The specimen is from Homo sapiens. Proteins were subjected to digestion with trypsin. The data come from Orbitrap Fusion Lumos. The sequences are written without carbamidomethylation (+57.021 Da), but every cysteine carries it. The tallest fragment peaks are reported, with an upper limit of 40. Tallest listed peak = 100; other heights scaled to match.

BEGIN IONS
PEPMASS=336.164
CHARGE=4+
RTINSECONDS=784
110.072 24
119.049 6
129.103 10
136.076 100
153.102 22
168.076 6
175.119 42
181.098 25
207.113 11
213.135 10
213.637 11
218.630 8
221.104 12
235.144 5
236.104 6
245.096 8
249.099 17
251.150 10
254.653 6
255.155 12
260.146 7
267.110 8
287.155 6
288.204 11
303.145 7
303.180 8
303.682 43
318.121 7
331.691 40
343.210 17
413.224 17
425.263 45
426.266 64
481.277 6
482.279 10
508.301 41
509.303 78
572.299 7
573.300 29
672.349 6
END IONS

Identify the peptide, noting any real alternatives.
EHSYYYRPAR 0.99

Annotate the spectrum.
110.07 immonium H, 136.08 immonium Y, 175.12 y(1), 249.10 b(2)-18, 267.11 b(2), 331.69 y(5)^2, 343.21 y(3), 413.22 y(6)^2

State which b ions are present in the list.
b2.

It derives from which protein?
Cilia- and flagella-associated protein 90 (CFAP90, A4QMS7), residues 40 to 49.

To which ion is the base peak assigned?
The identity of the m/z 136.076 peak is immonium Y: the immonium ion of tyrosine.

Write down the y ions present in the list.
y1, y3, y5 and y6.